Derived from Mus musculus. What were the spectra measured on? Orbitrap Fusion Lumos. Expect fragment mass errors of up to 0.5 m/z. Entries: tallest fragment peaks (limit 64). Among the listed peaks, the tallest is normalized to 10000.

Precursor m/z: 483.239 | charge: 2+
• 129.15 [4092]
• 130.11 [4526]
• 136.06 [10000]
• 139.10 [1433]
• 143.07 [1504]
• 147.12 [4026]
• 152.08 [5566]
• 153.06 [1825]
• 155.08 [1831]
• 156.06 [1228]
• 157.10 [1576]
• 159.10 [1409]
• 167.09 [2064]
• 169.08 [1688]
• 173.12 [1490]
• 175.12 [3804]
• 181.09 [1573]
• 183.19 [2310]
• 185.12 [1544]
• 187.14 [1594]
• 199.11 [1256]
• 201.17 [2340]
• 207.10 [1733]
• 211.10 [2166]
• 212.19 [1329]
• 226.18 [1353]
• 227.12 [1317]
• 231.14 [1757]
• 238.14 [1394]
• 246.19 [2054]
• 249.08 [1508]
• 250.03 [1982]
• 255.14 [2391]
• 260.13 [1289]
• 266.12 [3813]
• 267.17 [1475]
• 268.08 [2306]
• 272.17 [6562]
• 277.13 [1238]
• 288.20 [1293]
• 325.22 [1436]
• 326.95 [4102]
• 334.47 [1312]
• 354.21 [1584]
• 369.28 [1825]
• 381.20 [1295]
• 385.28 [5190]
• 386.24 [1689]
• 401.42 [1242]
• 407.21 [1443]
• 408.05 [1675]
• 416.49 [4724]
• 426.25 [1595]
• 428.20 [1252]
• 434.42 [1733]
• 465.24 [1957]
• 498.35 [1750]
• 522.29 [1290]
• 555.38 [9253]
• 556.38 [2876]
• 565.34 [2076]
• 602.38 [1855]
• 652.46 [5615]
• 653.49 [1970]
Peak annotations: b2+ = 175.12; b3+ = 272.17; b4+ = 385.28; b5+ = 555.38; b6+ = 652.46; b6++ = 326.95; y1-H2O+ = 129.15; b2-H2O+ = 157.10; y1+ or a2+ = 147.12; precursor-H3PO4++ = 434.42; b4+ isotope = 386.24; b5+ isotope = 556.38; b6+ isotope = 653.49
Call: SSPIK(+42.01)PS(+79.97)K
P(correct): 0.75
Close rivals: SSPIKPS(+79.97)K(+42.01) (0.05)
These differ only in where the modification sits.